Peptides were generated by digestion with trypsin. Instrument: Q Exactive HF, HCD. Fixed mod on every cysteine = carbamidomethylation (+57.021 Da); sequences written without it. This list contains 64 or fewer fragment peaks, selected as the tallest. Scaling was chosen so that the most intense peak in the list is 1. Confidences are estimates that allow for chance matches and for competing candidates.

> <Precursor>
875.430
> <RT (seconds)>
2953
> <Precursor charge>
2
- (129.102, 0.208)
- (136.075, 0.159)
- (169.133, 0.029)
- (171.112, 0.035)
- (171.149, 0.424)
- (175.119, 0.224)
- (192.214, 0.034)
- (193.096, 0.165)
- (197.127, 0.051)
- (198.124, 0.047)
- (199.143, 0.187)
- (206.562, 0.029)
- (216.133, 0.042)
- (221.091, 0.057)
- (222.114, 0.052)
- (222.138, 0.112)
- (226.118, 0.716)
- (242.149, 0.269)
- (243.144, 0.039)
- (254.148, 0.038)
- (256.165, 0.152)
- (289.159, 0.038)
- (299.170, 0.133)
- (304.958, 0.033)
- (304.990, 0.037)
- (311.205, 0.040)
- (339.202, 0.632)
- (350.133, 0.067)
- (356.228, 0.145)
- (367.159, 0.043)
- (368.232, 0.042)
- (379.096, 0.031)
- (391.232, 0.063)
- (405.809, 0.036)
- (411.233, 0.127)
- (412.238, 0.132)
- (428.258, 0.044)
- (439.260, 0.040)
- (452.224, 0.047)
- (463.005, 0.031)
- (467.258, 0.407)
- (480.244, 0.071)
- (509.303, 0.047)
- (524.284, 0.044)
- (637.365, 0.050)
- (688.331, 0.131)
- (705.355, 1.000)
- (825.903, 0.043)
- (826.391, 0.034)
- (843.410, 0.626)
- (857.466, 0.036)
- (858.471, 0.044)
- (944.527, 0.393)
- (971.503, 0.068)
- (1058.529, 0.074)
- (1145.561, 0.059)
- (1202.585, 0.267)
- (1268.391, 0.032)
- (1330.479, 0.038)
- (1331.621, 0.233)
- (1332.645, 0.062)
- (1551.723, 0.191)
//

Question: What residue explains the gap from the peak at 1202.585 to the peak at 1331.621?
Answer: Peak-to-peak difference 129.036; matches glutamate (E), residue mass 129.043.

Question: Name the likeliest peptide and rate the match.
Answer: {"VVGYEGSSKPFFYNR": "99%"}

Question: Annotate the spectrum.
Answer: imm(Y) 136.075 | a2 171.149 | y1 175.119 | b2 199.143 | b3 256.165 | y2 289.159 | int(GYE) 350.133 | y3 452.224 | y14 2+ 825.903 | y6-NH3 826.391 | y6 843.410 | y7 971.503 | y8 1058.529 | y9 1145.561 | y10 1202.585 | y11 1331.621 | y13 1551.723

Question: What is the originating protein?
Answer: Intermembrane lipid transfer protein VPS13C (Vps13c, Q8BX70), residues 2917 to 2931.

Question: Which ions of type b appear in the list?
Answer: b2 and b3.

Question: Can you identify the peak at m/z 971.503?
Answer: At m/z 971.503: y7, corresponding to the last 7 residues (KPFFYNR), charge 1+.